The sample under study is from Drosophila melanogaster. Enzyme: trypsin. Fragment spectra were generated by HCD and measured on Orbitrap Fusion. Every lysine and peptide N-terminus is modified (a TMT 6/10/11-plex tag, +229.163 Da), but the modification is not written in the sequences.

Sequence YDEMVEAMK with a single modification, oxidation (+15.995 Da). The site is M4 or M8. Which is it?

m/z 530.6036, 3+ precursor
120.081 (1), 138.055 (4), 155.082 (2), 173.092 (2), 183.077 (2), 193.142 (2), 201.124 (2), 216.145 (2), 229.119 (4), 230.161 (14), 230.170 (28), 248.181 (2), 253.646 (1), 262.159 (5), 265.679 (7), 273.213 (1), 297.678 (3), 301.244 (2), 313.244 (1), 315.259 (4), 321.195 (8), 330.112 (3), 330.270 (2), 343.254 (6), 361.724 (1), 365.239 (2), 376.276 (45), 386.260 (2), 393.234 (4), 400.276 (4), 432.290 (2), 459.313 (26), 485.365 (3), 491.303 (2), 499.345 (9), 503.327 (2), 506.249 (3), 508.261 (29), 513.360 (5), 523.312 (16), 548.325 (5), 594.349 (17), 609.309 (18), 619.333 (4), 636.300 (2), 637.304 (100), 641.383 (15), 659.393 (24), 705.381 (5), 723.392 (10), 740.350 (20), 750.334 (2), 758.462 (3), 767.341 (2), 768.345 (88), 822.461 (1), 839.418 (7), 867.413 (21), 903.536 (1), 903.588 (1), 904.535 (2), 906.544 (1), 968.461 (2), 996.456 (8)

On the basis of y3 at 594.349, b4 at 768.345 and b5 at 867.413, the site that fits is M8, not M4. Position of the modification: M8. Written out: YDEMVEAM[Oxidation]K.

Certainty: 99%
Fragment ions: 201.124 -> VE-CO internal, 229.119 -> VE internal, 230.161 -> y2-CH4SO(2+), 230.170 -> tag ion, 253.646 -> y2-NH3(2+), 262.159 -> y2(2+), 265.679 -> y3-CH4SO(2+), 297.678 -> y3(2+), 365.239 -> a1, 376.276 -> y1, 393.234 -> b1, 459.313 -> y2-CH4SO, 508.261 -> b2, 523.312 -> y2, 594.349 -> y3, 609.309 -> a3, 637.304 -> b3, 659.393 -> y4-CH4SO, 705.381 -> y4-H2O, 723.392 -> y4, 740.350 -> a4, 750.334 -> b4-H2O, 758.462 -> y5-CH4SO, 768.345 -> b4, 822.461 -> y5, 839.418 -> a5, 867.413 -> b5, 968.461 -> a6, 996.456 -> b6